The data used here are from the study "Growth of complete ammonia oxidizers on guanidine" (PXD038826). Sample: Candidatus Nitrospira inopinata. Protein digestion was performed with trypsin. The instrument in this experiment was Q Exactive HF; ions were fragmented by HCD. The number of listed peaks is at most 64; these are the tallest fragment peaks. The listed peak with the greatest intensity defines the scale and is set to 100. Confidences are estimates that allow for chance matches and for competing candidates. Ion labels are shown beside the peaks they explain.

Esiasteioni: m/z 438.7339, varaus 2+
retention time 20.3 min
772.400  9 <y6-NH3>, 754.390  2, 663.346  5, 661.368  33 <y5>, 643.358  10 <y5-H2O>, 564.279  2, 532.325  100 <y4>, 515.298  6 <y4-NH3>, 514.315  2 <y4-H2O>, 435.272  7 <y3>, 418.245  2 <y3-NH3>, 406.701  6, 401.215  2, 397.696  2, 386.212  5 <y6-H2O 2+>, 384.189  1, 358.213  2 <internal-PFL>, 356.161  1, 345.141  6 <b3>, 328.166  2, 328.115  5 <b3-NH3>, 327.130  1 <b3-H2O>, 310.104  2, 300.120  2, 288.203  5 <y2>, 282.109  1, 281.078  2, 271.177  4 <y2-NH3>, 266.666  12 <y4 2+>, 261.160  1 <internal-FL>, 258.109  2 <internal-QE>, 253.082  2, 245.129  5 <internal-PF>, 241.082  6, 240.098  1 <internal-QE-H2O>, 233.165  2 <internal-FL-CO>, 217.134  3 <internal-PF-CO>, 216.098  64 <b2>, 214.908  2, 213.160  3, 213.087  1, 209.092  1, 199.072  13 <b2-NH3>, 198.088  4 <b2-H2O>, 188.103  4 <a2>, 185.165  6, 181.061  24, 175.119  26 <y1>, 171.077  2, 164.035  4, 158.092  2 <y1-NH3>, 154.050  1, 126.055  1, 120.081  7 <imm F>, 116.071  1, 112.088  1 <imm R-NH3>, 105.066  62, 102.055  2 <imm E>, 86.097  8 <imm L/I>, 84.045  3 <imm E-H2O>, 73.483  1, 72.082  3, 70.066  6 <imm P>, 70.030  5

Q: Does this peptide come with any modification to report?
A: Nope.

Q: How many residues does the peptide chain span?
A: 7 residues long.

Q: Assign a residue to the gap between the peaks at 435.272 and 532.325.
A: The spacing of 97.053 matches proline (P), whose residue mass is 97.053.

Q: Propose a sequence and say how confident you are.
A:
1) SQEPFLR, probability 99%

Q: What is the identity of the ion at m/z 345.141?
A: The ion b3 gives the peak at m/z 345.141; it corresponds to the first 3 residues (SQE), charge 1+.

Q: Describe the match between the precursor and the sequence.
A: Using the theoretical m/z of 438.7323, one obtains an error of +3.6 ppm.

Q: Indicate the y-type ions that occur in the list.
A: y1, y2, y3, y4 and y5.